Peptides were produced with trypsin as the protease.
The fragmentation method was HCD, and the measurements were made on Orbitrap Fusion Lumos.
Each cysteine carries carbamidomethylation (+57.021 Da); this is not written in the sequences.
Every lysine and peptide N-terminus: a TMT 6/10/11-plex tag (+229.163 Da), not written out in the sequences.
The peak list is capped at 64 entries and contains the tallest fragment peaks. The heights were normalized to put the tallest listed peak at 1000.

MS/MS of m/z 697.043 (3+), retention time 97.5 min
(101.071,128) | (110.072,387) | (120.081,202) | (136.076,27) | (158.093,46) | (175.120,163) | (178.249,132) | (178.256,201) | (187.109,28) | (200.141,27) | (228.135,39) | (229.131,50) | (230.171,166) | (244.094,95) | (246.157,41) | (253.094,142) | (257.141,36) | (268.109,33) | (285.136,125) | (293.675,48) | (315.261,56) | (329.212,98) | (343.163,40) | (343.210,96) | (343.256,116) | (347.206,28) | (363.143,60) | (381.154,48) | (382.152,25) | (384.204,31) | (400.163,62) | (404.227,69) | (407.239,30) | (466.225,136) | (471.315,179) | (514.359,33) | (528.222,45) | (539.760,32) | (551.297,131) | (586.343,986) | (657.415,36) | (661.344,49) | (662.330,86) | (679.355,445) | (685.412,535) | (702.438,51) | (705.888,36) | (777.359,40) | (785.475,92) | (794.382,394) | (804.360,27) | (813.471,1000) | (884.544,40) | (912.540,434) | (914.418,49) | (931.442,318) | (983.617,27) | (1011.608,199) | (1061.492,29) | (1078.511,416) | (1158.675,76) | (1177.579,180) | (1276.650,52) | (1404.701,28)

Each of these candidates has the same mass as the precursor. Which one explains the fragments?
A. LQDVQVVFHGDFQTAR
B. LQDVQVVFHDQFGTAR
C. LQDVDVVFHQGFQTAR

B
A count of matched b and y ions gives 19 for A, 23 for B and 10 for C.

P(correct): 99%
Peak assignments:
- 101.071: immonium Q
- 110.072: immonium H
- 120.081: immonium F
- 158.093: y1-NH3
- 175.120: y1
- 200.141: int VQ-CO
- 228.135: int VQ
- 229.131: y2-NH3
- 230.171: intact tag
- 244.094: int QD
- 246.157: y2
- 253.094: int HD
- 257.141: int FH-CO
- 285.136: int FH
- 315.261: a1
- 343.163: int QDV
- 343.256: b1
- 347.206: y3
- 381.154: int HDQ
- 384.204: int VFH
- 400.163: int FHD
- 404.227: y4
- 466.225: y8++
- 471.315: b2
- 528.222: int FHDQ
- 539.760: y9++
- 551.297: y5
- 586.343: b3
- 657.415: a4
- 661.344: y6-H2O
- 662.330: y6-NH3
- 679.355: y6
- 685.412: b4
- 705.888: b10++
- 777.359: y7-NH3
- 785.475: a5
- 794.382: y7
- 813.471: b5
- 884.544: a6
- 912.540: b6
- 914.418: y8-NH3
- 931.442: y8
- 983.617: a7
- 1011.608: b7
- 1061.492: y9-NH3
- 1078.511: y9
- 1158.675: b8
- 1177.579: y10
- 1276.650: y11
- 1404.701: y12